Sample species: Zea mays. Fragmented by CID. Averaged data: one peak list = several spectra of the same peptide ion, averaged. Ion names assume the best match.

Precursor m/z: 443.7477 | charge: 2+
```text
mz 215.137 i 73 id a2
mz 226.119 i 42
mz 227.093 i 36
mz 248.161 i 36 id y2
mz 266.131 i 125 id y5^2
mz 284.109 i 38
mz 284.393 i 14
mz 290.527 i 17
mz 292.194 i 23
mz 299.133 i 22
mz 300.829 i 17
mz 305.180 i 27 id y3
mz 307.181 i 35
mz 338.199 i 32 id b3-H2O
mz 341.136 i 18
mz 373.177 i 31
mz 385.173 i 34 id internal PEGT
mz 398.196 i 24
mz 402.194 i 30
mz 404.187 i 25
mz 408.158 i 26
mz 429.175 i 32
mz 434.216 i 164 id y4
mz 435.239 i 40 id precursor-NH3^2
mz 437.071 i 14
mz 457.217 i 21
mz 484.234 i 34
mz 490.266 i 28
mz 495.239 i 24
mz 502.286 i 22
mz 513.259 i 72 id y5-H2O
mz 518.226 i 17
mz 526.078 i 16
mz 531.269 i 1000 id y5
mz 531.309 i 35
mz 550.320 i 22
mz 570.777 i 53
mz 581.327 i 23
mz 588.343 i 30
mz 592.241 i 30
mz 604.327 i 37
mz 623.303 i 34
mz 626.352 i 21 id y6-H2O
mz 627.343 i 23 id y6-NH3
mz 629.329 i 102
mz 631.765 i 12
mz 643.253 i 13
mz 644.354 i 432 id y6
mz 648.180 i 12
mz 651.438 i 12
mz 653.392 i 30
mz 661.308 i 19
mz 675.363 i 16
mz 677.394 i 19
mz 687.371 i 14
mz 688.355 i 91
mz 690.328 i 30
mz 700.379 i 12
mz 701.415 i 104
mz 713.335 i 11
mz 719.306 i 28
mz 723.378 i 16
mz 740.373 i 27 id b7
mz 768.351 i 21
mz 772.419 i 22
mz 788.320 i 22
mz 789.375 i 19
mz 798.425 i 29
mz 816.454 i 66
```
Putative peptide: ELLPEGTK
Confidence: 99%
Modified residues: none | Chemical formula: C39H67N9O14 | Calculated mass: 885.4807 Da | Order not fixed by the main ion series: E1-L2